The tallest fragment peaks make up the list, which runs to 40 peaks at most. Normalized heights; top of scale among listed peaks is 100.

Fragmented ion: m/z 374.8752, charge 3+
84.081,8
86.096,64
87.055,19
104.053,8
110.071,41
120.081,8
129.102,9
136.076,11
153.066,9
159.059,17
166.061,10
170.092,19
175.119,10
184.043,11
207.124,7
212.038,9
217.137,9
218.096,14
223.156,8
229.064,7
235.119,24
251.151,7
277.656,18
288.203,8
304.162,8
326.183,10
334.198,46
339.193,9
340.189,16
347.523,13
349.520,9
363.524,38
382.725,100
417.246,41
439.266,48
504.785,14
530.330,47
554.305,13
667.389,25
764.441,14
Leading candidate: NMLPHLERI 99%
Mods: none
Precursor mass error: +2.0 ppm
Matched intensity: 67%
Bond coverage: 7 of 8
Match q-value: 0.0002
Protein match: Tigger transposable element-derived protein 6 (TIGD6, Q17RP2)
Residues: 290-298
Order taken from the database: R8-I9
Fragment ions:
y2+ +RI: 288.20
y3+ +E: 417.25
y4+ +L: 530.33
y5+ +H: 667.39
y5++: 334.20
y6+ +P: 764.44
y6++: 382.73
y7++ +L: 439.27
y8++ +M: 504.79
b2-NH3+: 229.06
a1+: 87.06
a2+: 218.10
PH-CO internal: 207.12
HL-CO internal: 223.16
PH internal: 235.12
HL internal: 251.15
imm(L/I): 86.10
imm(M): 104.05
imm(H): 110.07

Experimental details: The sample was prepared from Homo sapiens. Conditions of this sample: run type: fraction series; strain: SK-N-MC expressing HLA-A*02:01; material: cells; health: Ewing sarcoma; treatment: interferon gamma; dose: 100 IU/mL; time: 24 h; extract: HLA class I peptides (bb7.2 immunoprecipitation); fraction: 3. Enzyme: none (no digestion step). MS2 spectra: HCD, acquired on Orbitrap Fusion.